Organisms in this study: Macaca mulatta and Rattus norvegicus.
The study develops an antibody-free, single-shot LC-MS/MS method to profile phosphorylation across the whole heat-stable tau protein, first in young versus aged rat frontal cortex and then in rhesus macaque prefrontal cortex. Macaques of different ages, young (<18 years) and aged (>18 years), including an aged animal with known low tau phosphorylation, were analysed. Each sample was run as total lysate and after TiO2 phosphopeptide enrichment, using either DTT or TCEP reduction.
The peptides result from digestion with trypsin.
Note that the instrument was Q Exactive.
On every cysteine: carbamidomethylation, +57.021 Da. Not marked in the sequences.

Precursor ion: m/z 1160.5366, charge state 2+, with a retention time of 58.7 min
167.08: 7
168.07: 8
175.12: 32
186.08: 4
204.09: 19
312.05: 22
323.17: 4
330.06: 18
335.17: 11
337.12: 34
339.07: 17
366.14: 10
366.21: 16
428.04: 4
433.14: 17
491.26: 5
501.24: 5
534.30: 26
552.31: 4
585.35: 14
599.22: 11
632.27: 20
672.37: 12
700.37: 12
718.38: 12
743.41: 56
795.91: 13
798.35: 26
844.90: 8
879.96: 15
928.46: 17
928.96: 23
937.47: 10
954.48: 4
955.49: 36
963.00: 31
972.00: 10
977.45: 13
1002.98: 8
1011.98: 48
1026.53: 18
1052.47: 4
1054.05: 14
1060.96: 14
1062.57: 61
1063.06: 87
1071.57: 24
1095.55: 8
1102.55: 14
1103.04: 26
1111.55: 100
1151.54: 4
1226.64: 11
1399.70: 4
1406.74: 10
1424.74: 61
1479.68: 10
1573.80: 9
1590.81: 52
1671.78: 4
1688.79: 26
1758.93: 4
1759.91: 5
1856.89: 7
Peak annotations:
m/z 175.12: y1
m/z 585.35: y5
m/z 672.37: y6
m/z 743.41: y7
m/z 955.49: y9
m/z 1026.53: y10
m/z 1226.64: y12
m/z 1424.74: y14
m/z 1688.79: y16
m/z 844.90: y16^2
m/z 1856.89: y18
m/z 928.96: y18^2
m/z 1060.96: y20^2
m/z 632.27: b6
m/z 937.47: y9-18
m/z 1095.55: y11-18
m/z 1406.74: y14-18
m/z 1590.81: y16-98
m/z 1671.78: y16-17
m/z 795.91: y16-98^2
m/z 1758.93: y18-98
m/z 879.96: y18-98^2
m/z 1011.98: y20-98^2
m/z 1052.47: y20-17^2
m/z 366.21: b4-98
m/z 534.30: b6-98
m/z 798.35: b8-98
m/z 1479.68: b15-98
m/z 1111.55: precursor-98^2
m/z 1151.54: precursor-18^2
m/z 433.14: internal-PS[+79.9663]PA
Best hit: AKPS[+79.9663]PAPS[+79.9663]PTISAPDASGPQKR
Chance of being right: 0.90
PTMs: phosphorylation on S4 and phosphorylation on S8 | Error: -3.2 ppm | Intensity explained: 57% | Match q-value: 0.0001 | Measured neutral mass: 2319.059 Da | Residues the ladder does not order: A1-K2, P3-S4, P5-A6, P7-S8, P9-T10, I11-S12, P14-D15, G18-K21